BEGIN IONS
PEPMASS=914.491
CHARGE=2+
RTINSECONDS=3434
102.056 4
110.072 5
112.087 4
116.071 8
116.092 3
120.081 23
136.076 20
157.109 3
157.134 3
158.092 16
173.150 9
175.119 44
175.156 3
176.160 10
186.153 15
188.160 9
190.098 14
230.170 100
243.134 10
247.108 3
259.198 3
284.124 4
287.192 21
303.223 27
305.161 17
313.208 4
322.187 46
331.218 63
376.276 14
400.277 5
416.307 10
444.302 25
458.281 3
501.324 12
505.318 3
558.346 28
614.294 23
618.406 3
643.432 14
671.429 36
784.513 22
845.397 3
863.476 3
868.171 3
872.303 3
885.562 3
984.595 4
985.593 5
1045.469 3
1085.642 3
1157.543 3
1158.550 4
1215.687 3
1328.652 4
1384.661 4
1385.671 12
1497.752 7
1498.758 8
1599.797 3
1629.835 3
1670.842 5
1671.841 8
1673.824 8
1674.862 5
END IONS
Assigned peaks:
230.170 whole tag
331.218 b1+
322.187 y2+
175.119 y1+
671.429 b5+
558.346 b4+
303.223 a1+
444.302 b2+
120.081 imm F
614.294 y4+
784.513 b6+
136.076 imm Y
305.161 y2-NH3+
158.092 y1-NH3+
643.432 a5+
501.324 b3+
243.134 LE internal
416.307 a2+
1498.758 y13+ iso1
1497.752 y13+
985.593 b8+ iso1
984.595 b8+
102.056 imm E
112.087 imm R-NH3
1158.550 y9+ iso1
1157.543 y9+
157.109 y1-H2O+
1085.642 b9+
Peptide: (+229.16)-TIGGLLEATEYEFR (secure, 99%)
Calculated mass: 1826.9617 Da | Bond coverage: 11 of 13 | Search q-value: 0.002 | From protein: Titin (Ttn, A2ASS6) | Location: 32280-32293 | Taxon: Mus musculus | Neutral mass: 1826.967 Da | Termini: one end was not made by the enzyme | Order not fixed by the main ion series: E7-A8, Y11-E12

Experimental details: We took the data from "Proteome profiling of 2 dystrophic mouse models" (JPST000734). The sample material stems from Mus musculus. The sample: strain: C57BL/6 background; material: tibialis anterior muscle; health: mixed: healthy and Duchenne muscular dystrophy models; time: 80 weeks of age; multiplexed genotypes: wild type, mdx, mdx52 (3 mice each); fraction: IEF fraction 36. Protease used: trypsin. Spectra from Q Exactive, fragmentation method HCD.